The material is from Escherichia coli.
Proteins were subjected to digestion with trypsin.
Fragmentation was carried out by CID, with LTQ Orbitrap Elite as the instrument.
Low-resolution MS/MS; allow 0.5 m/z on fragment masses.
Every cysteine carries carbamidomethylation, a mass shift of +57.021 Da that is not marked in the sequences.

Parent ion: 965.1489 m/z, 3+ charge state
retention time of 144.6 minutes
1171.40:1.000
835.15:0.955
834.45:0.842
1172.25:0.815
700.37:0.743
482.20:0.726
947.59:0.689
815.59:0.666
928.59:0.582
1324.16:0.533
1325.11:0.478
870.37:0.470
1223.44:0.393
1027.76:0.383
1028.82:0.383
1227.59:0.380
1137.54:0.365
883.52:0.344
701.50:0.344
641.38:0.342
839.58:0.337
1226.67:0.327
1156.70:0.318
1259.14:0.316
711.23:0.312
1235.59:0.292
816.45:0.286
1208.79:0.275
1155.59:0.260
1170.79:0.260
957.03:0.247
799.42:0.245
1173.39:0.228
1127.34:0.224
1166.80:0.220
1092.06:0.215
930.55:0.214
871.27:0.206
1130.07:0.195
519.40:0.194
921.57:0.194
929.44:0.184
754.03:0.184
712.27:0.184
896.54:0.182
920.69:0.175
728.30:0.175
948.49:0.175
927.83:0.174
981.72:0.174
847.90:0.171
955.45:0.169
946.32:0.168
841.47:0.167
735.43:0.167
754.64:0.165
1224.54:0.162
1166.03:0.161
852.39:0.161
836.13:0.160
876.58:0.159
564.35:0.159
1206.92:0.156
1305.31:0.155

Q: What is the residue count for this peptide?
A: 25 residues long.

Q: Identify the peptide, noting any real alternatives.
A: VFMADFEDSLAPDWNKVIDGQINLR (99%)

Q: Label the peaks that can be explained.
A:
700.37: y6
815.59: y7 +D
928.59: y8 +I
834.45: y14^2+
1092.06: y19^2+
1166.03: y20^2+ +F
1223.44: y21^2+ +D
839.58: y22^3+ +A
1324.16: y23^2+ +M
883.52: y23^3+
564.35: b5
955.45: b8 +FED
1226.67: b11 +SLA
711.23: b6 or b13-18^2+
870.37: y15^2+ or b15^2+
1027.76: y9 or y18^2+
1155.59: b10 or y10
701.50: y6 isotope
816.45: y7 isotope
929.44: y8 isotope

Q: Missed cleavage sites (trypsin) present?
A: 1 skipped, after K16.

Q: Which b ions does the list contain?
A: b5, b8 and b11.

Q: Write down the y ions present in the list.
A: y6, y7, y8, y14, y19, y20, y21, y22 and y23.